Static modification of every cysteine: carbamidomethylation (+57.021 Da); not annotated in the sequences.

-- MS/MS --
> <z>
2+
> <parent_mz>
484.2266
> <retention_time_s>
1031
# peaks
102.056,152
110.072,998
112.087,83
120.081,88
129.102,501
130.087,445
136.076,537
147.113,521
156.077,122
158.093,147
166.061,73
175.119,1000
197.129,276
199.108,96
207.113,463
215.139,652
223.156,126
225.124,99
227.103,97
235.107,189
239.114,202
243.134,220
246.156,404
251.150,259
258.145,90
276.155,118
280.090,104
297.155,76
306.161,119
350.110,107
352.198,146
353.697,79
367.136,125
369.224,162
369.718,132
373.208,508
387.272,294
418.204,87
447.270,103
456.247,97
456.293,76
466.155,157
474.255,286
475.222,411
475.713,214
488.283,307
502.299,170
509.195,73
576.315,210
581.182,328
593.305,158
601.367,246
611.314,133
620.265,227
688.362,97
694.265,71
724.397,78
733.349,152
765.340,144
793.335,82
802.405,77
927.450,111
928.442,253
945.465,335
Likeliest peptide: QEADDIVR plus a sodium ion in place of a proton (+21.982 Da), site not determined (90%)
From protein: Laminin subunit gamma-1 (LAMC1, P11047) | Organism: Homo sapiens | Precursor neutral mass: 966.439 Da
Peaks accounted for: 112.087 imm. R-NH3 | 158.093 y1-NH3 | 175.119 y1 | 280.090 b2 | 387.272 y3 | 466.155 b4 | 475.222 precursor-H2O++ | 475.713 precursor-NH3++ | 502.299 y4 | 581.182 b5 | 688.362 y6 | 694.265 b6 | 765.340 a7 | 793.335 b7

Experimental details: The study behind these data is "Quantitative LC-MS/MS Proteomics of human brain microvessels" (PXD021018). Material from Homo sapiens was analysed. Recorded for this sample: material: brain microvessels; extract: tryptic peptides (FASP). The proteins were cleaved with trypsin. Spectra were acquired by HCD fragmentation; the instrument was Q Exactive HF.